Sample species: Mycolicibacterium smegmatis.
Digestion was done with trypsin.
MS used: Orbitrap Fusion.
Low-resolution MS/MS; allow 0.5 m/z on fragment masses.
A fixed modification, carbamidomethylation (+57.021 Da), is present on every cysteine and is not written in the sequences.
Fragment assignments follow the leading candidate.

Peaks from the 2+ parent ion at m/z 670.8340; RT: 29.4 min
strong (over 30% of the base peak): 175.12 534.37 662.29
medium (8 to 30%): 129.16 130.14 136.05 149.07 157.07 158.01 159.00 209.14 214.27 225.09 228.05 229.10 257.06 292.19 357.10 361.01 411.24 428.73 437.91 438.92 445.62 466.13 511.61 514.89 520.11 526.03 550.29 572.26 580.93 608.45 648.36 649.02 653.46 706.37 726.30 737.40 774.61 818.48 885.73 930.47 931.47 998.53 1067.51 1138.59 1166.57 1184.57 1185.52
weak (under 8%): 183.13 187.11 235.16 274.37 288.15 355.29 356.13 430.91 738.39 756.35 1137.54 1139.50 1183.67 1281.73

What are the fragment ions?
175.12: y1, 534.37: b8++, 411.24: y3, 930.47: b7, 157.07: y1-H2O, 129.16: a1, 1184.57: y9, 1067.51: b8, 998.53: y8, 1138.59: a9, 1166.57: b9, 726.30: y5, 931.47: b7 13C, 1185.52: y9 13C, 274.37: y2

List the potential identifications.
RWGSQWEHVR (99%)

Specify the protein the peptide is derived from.
Acyl-CoA dehydrogenase FadE36 (fadE36, I7FMQ8), residues 167 to 176.